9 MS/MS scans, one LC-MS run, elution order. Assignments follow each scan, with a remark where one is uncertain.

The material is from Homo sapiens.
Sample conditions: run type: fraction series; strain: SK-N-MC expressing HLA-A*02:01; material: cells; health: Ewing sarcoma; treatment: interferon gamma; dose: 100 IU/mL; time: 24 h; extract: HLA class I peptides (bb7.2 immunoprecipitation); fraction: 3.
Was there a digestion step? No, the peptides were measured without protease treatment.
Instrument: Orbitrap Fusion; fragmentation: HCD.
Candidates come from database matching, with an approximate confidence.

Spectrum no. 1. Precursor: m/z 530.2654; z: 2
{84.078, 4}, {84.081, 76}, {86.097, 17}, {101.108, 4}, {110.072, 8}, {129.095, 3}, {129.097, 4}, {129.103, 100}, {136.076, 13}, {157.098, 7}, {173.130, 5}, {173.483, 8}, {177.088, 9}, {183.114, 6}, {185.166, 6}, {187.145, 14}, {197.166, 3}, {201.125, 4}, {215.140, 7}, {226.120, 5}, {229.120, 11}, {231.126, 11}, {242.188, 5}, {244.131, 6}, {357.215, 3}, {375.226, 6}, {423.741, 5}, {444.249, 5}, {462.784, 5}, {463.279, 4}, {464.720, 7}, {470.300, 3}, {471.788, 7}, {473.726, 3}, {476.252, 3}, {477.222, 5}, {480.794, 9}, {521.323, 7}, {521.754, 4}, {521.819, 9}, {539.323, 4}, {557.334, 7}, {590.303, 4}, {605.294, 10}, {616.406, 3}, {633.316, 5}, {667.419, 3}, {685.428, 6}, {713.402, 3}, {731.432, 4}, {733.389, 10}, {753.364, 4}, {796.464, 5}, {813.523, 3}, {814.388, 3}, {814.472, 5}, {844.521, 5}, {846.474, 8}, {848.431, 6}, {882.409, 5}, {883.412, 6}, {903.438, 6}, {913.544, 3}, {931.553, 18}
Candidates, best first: no reliable match
Part of the spectrum fits: KSLDKLKEV (2+, m/z 530.33): y3 375.226, y5 616.406, b6 685.428, y6 731.432, b7 813.523

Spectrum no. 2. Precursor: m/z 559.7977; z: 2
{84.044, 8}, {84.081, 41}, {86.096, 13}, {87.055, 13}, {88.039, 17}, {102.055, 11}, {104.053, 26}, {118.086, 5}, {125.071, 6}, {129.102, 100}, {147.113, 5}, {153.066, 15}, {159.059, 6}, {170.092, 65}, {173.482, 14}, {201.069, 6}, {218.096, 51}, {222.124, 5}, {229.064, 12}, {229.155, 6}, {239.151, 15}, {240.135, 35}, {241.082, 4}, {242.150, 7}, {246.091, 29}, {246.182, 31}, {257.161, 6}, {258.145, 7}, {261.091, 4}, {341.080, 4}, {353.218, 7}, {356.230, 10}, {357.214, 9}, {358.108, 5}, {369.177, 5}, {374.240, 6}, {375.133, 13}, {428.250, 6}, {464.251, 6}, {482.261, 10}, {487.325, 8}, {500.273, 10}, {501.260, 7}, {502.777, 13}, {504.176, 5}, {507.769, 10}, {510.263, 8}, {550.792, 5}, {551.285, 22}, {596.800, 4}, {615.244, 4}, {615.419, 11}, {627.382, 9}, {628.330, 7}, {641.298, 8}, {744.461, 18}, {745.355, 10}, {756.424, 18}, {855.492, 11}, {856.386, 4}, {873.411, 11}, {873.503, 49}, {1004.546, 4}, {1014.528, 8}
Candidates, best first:
* NMEEKIQKV (confident)
PTMs: none; Theoretical neutral mass: 1117.5801 Da
What each peak is:
y1 118.086
y2 246.182
y3 374.240
y4 487.325
y5 615.419
y6 744.461
y7 873.503
y8 1004.546
y8++ 502.777
b2 246.091
b3 375.133
b4 504.176
b6 745.355
b7 873.411
b8++ 501.260
y2-NH3 229.155
y3-H2O 356.230
y3-NH3 357.214
y7-H2O 855.492
y7-H2O++ 428.250
b2-NH3 229.064
b3-NH3 358.108
b5-NH3 615.244
b7-NH3 856.386
a1 87.055
a2 218.096
parent-H2O++ 550.792
parent-NH3++ 551.285
internal EK-H2O 240.135
internal IQ 242.150
internal QK 257.161
internal EK 258.145
internal ME 261.091
internal EEKI 500.273
imm. E-H2O 84.044
imm. K-NH3 84.081
imm. L/I 86.096
imm. E 102.055
imm. M 104.053

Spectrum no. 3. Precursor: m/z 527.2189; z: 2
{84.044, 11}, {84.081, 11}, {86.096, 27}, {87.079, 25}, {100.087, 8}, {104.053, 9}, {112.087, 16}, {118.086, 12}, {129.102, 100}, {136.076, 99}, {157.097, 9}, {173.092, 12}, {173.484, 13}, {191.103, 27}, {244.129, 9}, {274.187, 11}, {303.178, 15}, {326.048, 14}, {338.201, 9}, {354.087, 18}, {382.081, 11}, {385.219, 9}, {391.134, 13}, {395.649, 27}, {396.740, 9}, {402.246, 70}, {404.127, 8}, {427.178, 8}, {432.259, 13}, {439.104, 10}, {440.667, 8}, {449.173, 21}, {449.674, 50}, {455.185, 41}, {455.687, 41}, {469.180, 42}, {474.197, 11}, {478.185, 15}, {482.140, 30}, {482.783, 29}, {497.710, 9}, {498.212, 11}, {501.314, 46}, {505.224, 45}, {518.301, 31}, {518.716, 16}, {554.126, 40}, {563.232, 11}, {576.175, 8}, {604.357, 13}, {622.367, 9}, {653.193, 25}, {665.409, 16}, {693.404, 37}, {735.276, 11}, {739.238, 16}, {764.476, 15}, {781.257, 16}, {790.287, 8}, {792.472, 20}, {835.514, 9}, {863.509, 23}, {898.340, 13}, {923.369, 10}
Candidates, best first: no reliable match

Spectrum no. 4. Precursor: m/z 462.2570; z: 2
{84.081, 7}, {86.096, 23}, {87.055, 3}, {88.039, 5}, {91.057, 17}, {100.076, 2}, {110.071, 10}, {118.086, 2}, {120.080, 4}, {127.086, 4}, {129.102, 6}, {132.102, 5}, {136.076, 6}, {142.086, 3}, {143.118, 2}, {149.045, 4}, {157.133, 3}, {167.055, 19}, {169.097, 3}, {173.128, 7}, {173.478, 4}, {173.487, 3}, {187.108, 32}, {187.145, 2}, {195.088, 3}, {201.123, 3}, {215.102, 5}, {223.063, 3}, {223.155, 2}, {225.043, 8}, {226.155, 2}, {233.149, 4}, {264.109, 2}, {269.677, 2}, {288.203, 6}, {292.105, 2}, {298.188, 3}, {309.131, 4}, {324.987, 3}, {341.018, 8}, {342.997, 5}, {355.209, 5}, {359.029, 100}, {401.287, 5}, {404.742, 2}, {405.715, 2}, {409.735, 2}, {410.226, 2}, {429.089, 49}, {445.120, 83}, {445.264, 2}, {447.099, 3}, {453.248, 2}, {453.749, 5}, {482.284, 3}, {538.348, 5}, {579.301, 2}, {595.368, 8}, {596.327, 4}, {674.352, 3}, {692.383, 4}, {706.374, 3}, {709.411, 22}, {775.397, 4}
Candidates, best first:
* DVNGHIRL (confident)
PTMs: none; Theoretical neutral mass: 922.4985 Da
What each peak is:
y1 132.102
y2 288.203
y3 401.287
y4 538.348
y4++ 269.677
y5 595.368
y5++ 298.188
y6 709.411
y6++ 355.209
y7++ 404.742
b2 215.102
y6-NH3 692.383
a1 88.039
a2 187.108
parent-H2O++ 453.248
internal NGH 309.131
imm. L/I 86.096
imm. N 87.055
imm. H 110.071

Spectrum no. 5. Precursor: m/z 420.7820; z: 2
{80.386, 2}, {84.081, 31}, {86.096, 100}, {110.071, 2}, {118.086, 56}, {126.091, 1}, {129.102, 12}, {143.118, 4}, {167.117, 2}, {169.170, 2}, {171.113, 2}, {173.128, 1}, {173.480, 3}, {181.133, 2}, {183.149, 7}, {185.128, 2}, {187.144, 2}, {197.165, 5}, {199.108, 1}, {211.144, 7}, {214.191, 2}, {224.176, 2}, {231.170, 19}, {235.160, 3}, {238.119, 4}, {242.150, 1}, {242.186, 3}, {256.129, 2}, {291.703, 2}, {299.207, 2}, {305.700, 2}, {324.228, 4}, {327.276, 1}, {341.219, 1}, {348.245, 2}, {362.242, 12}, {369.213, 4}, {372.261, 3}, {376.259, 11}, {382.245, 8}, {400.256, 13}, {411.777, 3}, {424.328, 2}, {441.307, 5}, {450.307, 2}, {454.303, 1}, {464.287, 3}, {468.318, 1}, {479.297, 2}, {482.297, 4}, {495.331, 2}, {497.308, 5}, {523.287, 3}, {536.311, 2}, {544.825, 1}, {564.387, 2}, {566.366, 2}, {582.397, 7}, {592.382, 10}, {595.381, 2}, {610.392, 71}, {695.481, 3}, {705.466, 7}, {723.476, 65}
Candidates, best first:
* KLGTPLLV (probable)
PTMs: none; Theoretical neutral mass: 839.5480 Da
What each peak is:
y1 118.086
y2 231.170
y4 441.307
b2 242.186
b3 299.207
b4 400.256
b5 497.308
b6 610.392
b6++ 305.700
b7 723.476
b7++ 362.242
b2-H2O 224.176
b4-H2O 382.245
b5-H2O 479.297
b6-H2O 592.382
b7-H2O 705.466
a2 214.191
a4 372.261
a6 582.397
a7 695.481
parent-H2O++ 411.777
internal LG-CO 143.118
internal LG 171.113
internal PL-CO 183.149
internal TP 199.108
internal PL 211.144
internal GTP-H2O 238.119
internal GTP 256.129
internal PLL 324.228
internal LGTP 369.213
imm. K-NH3 84.081
imm. L/I 86.096

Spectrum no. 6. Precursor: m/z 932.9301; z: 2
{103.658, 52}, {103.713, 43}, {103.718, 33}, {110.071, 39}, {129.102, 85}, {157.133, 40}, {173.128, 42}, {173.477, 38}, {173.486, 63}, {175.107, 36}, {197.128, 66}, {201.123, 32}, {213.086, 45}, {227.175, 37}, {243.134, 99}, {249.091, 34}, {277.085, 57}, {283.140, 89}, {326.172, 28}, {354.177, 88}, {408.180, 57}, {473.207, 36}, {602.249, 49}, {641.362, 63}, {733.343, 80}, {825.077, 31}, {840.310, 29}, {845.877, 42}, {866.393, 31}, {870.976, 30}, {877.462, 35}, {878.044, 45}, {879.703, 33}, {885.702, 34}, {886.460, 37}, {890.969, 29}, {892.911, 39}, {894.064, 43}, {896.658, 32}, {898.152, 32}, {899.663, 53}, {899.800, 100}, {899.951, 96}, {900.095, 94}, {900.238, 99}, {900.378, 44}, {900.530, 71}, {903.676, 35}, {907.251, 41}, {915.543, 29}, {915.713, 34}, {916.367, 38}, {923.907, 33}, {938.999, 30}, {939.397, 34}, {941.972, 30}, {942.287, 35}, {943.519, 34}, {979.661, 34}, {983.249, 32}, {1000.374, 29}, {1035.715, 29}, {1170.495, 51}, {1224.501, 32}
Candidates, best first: unidentified

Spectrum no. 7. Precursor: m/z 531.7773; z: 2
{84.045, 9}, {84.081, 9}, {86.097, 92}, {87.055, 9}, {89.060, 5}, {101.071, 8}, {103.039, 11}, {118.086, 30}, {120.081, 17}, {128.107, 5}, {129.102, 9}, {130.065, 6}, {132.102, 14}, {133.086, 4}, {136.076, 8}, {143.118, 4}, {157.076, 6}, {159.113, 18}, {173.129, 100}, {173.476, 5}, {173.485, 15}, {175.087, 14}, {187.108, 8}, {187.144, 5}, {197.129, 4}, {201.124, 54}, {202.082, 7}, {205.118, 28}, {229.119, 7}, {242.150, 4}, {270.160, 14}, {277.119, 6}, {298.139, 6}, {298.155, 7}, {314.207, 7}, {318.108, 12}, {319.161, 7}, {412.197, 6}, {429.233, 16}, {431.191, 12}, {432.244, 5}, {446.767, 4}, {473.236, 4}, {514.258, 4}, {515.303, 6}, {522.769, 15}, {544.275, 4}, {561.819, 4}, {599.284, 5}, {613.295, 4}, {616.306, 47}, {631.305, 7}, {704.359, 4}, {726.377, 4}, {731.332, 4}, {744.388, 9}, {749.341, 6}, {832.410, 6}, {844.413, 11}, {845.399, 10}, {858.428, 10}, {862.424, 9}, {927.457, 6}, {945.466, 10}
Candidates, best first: not identified

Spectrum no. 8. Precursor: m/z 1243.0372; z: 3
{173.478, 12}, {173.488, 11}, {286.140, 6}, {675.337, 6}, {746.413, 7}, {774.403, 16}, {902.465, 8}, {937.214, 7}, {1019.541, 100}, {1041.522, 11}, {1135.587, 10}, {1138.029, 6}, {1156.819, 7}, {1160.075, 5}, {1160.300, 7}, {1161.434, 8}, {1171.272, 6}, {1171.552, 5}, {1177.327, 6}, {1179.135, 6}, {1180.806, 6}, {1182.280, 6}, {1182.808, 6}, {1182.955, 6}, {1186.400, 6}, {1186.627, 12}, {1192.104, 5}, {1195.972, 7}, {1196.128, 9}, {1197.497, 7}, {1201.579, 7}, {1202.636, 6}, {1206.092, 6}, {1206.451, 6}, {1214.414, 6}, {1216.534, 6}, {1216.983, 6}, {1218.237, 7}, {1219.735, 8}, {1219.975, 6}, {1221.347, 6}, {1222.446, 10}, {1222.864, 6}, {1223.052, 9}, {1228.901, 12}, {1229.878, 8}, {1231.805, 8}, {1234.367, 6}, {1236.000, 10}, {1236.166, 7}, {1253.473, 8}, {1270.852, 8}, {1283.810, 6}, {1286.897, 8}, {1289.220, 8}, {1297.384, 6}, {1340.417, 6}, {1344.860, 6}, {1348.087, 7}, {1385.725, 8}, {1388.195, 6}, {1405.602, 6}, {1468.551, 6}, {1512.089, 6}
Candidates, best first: no reliable match

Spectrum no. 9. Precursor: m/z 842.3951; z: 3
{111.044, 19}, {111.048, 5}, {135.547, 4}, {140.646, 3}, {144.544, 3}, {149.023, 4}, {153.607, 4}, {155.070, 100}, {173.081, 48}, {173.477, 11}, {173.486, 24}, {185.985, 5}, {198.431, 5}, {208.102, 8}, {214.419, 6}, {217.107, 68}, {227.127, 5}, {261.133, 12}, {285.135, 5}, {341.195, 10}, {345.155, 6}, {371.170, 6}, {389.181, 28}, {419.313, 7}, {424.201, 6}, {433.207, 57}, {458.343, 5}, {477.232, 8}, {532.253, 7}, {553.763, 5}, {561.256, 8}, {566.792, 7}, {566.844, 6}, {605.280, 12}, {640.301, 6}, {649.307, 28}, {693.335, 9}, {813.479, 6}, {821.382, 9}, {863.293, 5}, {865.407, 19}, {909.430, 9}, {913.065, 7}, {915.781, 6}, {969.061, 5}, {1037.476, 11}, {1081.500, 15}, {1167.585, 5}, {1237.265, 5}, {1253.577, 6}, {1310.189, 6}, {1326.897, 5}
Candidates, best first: no confident match